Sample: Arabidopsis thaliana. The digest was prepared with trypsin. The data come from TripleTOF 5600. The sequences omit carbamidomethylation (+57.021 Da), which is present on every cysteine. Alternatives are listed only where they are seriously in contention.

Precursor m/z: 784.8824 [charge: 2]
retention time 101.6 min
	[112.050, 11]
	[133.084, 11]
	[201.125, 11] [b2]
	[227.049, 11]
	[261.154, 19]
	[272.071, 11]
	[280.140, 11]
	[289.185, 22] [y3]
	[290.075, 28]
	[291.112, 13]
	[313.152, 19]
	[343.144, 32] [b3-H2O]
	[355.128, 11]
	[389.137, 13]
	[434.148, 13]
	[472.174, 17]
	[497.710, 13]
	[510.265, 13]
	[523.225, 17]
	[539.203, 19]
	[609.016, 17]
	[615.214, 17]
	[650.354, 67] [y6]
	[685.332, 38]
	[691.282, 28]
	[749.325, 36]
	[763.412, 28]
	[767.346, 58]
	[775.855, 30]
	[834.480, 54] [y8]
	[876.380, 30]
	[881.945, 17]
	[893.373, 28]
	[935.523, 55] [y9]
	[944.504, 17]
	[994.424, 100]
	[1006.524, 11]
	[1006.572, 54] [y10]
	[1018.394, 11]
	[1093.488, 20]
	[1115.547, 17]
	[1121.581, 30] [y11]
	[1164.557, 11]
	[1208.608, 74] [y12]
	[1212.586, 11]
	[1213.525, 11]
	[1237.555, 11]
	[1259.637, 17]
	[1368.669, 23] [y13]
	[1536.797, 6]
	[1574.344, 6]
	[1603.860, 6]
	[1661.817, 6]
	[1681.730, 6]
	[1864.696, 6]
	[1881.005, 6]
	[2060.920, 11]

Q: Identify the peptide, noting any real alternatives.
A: VTCSDATAIFDVAAK
Certainty: very high

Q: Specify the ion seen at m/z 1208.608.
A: m/z: 1208.608 | Ion: y12 | Description: the last 12 residues (SDATAIFDVAAK), charge 1+

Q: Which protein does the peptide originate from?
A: Glycine dehydrogenase (decarboxylating) 2, mitochondrial (GLDP2, O80988), residues 467 to 481; the same sequence is also encoded elsewhere (other genes: 4).